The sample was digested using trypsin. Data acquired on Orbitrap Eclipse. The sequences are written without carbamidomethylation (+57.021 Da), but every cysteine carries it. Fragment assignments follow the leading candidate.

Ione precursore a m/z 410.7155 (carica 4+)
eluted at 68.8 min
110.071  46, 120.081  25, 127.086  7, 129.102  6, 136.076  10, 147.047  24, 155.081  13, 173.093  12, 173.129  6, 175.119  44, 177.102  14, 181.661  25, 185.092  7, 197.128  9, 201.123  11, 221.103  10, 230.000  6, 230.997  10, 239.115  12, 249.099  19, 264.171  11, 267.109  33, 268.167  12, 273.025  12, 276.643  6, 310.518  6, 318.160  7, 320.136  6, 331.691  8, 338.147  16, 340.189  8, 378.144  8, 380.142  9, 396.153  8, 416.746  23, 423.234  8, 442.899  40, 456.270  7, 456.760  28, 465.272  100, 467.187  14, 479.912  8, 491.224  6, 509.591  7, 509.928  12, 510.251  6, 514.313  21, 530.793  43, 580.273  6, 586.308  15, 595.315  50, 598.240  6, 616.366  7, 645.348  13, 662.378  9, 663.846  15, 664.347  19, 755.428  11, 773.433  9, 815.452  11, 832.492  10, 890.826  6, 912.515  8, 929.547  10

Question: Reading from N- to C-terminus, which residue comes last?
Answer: Arginine (R).

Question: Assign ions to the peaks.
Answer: 465.27 y8^2, 595.32 y10^2, 110.07 imm(H), 175.12 y1, 530.79 y9^2, 442.90 y11^3, 267.11 int(EH), 456.76 y8-17^2, 416.75 y7^2, 514.31 y4-17, 249.10 int(EH-18), 664.35 y11^2 M+1, 338.15 int(AEH), 586.31 y10-18^2, 663.85 y11^2, 467.19 int(AEHE), 155.08 int(PG), 645.35 y5-17, 509.93 y13^3 M+1, 268.17 int(PGL), 239.12 int(EH-28), 201.12 int(SL), 815.45 y7-17, 929.55 y8, 832.49 y7, 662.38 y5, 331.69 y5^2, 378.14 int(EHE-18), 912.52 y8-17, 396.15 int(EHE), 509.59 y13^3, 127.09 int(PG-28), 456.27 y8-18^2, 580.27 b5, 310.52 y8^3, 320.14 int(AEH-18), 173.13 int(SL-28)

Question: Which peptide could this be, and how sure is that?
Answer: IAEHEMPGLMSLRR
Chance of being right: 0.99
Alternative assignments: nothing close

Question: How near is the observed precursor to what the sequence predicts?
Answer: By calculation the m/z is 410.7156, which means an error of -0.3 ppm.